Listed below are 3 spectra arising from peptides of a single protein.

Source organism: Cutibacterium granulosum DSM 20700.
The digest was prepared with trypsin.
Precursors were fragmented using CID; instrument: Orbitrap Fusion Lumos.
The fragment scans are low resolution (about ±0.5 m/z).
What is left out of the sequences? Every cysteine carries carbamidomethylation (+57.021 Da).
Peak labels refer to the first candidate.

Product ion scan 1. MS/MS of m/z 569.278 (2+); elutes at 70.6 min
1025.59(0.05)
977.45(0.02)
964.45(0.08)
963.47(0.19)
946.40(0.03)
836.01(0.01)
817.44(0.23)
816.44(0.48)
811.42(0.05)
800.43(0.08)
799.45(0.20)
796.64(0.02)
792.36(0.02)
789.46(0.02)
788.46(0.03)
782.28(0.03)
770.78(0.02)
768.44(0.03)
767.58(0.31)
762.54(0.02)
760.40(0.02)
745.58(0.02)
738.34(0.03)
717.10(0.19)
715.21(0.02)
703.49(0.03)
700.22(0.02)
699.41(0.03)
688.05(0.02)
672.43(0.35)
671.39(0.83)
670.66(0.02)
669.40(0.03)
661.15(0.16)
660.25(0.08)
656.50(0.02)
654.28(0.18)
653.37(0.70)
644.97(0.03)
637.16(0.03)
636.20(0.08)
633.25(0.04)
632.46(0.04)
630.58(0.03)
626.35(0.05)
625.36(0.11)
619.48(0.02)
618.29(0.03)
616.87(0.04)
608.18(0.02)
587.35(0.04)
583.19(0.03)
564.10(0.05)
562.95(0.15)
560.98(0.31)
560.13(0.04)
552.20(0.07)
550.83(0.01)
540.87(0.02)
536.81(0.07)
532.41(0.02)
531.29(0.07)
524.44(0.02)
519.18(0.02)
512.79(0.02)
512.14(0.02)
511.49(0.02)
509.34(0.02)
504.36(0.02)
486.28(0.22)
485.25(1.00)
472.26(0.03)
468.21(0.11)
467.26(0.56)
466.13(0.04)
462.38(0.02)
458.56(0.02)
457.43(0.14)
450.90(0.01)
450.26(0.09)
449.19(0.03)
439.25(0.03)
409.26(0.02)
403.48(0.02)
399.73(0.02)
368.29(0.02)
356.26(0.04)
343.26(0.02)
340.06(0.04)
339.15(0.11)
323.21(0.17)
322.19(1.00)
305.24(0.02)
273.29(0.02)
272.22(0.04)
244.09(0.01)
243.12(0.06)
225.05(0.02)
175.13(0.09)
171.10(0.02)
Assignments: 175.13 y1 +R; 322.19 y2 +F; 485.25 y3 +Y; 671.39 y4 +W; 799.45 y5 +Q; 457.43 y6++ +N; 339.15 b3 +[Gln->pyro-Glu]-QLN; 467.26 b4 +Q; 653.37 b5 +W; 816.44 b6 +Y; 963.47 b7 +F; 449.19 b4-H2O; 450.26 b4-NH3; 946.40 b7-NH3; 439.25 a4; 625.36 a5; 486.28 y3 13C; 654.28 b5 13C; 672.43 y4 13C; 800.43 y5 13C; 817.44 b6 13C; 964.45 b7 13C
Matches:
1. [Gln->pyro-Glu]-QLNQWYFR (confidence 99%)

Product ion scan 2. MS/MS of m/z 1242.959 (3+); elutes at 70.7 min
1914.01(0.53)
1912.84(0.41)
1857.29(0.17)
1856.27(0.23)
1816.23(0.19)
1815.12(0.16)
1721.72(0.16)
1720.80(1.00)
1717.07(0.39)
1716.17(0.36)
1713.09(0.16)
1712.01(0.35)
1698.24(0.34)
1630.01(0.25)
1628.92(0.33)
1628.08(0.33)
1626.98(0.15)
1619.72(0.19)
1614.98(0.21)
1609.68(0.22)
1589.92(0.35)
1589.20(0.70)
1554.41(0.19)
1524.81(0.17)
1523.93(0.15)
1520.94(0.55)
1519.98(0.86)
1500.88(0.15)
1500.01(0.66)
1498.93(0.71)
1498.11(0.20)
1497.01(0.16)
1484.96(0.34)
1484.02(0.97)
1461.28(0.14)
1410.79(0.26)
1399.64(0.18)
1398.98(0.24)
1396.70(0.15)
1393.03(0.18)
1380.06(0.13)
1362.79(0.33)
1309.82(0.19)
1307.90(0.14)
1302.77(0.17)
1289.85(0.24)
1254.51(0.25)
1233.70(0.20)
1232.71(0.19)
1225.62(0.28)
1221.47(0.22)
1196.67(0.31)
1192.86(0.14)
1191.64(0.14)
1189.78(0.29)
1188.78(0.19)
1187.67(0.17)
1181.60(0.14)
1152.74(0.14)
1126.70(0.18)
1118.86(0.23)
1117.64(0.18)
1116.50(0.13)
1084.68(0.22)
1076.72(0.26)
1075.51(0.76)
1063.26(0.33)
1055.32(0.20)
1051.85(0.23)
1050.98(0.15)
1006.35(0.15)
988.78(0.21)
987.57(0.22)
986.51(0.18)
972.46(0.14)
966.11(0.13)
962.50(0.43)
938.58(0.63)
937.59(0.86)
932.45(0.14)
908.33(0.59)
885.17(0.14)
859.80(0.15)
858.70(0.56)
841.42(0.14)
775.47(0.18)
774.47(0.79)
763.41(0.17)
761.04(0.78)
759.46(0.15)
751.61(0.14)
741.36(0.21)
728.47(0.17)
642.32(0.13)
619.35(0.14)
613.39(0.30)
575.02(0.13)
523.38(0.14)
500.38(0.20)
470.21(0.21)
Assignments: 500.38 y4; 613.39 y5 +L; 741.36 y6 +K; 937.59 y8 +PV; 1050.98 y9 +L; 1307.90 y11 +EQ; 1519.98 y13 +PD; 1716.17 y15 +PV; 1815.12 y16 +V; 908.33 y16++; 1484.02 y26++; 1589.20 y28++ +PI; 1084.68 b9; 1912.84 b16; 1055.32 b18++ +VP; 1720.80 b30++; 1289.85 y11-H2O; 858.70 y15++ or b7; 938.58 y8 13C; 1520.94 y13 13C; 1717.07 y15 13C; 1816.23 y16 13C; 1914.01 b16 13C
Matches:
1. FWGCPIPIIHCQACGDVPVPDEQLPVKLPDLR (confidence 99%)

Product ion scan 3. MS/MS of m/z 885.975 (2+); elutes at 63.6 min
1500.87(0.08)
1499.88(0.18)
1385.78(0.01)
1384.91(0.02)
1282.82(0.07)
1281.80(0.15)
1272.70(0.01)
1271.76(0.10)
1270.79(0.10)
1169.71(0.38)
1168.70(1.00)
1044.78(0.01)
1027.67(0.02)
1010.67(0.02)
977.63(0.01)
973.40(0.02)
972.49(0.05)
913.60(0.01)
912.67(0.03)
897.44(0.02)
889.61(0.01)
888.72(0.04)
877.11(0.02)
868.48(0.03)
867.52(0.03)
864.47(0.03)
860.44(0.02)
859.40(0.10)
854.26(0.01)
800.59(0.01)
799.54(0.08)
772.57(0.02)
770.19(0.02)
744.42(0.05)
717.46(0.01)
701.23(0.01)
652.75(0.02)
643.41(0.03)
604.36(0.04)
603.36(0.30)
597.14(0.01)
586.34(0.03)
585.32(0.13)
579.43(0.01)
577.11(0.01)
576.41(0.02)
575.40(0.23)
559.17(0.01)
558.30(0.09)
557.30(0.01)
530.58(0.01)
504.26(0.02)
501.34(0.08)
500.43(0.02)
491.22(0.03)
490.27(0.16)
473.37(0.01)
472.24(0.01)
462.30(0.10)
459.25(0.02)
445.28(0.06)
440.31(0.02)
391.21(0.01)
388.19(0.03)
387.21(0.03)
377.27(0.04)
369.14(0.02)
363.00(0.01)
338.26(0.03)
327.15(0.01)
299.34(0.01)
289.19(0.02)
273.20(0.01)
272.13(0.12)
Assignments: 272.13 y2 +PR; 387.21 y3 +D; 643.41 y6 +GQA; 744.42 y7 +T; 859.40 y8 +D; 972.49 y9 +I; 1168.70 y11 +PV; 1281.80 y12 +I; 490.27 b5; 603.36 b6 +I; 799.54 b8 +PV; 912.67 b9 +I; 1499.88 b15; 585.32 b6-H2O; 462.30 a5; 575.40 a6; 877.11 parent-H2O++; 491.22 b5 13C; 604.36 b6 13C; 800.59 b8 13C; 860.44 y8 13C; 913.60 b9 13C; 973.40 y9 13C; 1169.71 y11 13C; 1282.82 y12 13C; 1500.87 b15 13C
Matches:
1. YGIGVIPVIDTGQADPR (confidence 99%)

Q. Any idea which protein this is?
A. Leucine--tRNA ligase (leuS, A0A9X5LUF7).

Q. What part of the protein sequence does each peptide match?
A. QLNQWYFR (194-201), YGIGVIPVIDTGQADPR (362-378), FWGCPIPIIHCQACGDVPVPDEQLPVKLPDLR (437-468).

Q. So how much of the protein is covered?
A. Sequence coverage: 57/827 residues, 7%.